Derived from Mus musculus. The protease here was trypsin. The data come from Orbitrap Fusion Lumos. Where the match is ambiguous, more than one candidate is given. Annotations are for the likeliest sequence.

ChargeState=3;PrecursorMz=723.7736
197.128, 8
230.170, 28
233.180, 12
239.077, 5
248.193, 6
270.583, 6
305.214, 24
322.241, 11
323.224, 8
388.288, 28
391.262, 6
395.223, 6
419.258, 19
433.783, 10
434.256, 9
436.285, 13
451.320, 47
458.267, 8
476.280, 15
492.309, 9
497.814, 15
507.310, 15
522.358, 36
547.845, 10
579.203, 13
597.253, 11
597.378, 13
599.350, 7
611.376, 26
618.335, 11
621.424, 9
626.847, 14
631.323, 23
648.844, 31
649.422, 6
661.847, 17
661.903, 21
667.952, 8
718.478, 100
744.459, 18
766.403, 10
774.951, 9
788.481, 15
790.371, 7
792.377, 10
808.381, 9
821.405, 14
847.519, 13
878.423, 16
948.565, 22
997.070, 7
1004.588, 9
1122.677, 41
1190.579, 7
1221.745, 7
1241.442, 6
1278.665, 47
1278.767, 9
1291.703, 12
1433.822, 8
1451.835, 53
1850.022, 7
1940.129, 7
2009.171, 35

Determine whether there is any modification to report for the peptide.
Yes. Modification list: a TMTpro tag on the N-terminus, a TMTpro tag on K2 and a TMTpro tag on K11.

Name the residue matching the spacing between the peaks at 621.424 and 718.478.
Delta = 97.054; match: proline (P) (residue mass 97.053).

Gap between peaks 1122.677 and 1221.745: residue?
The gap is 99.068, which matches valine (V), residue mass 99.068.

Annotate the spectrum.
197.13 (int PV); 305.21 (whole tag); 433.78 (b2^2); 434.26 (b1); 451.32 (y1); 497.81 (b3^2); 522.36 (y2); 611.38 (b5^2); 621.42 (y3); 661.90 (b6^2); 718.48 (y4); 774.95 (b8^2); 847.52 (y5); 948.57 (y6); 1122.68 (b4); 1221.75 (b5); 1433.82 (b7-18); 1451.84 (b7)

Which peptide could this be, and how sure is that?
* (tmtpro)-EK(tmtpro)QQVTEPVAK(tmtpro), confident, 99%

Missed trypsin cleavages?
Number missed: 1, directly after K2.

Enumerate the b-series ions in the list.
b1, b2, b3, b4, b5, b6, b7 and b8.

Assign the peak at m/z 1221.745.
It is b5 at m/z 1221.745: the first 5 residues (EKQQV), charge 1+.

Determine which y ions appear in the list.
y1, y2, y3, y4, y5 and y6.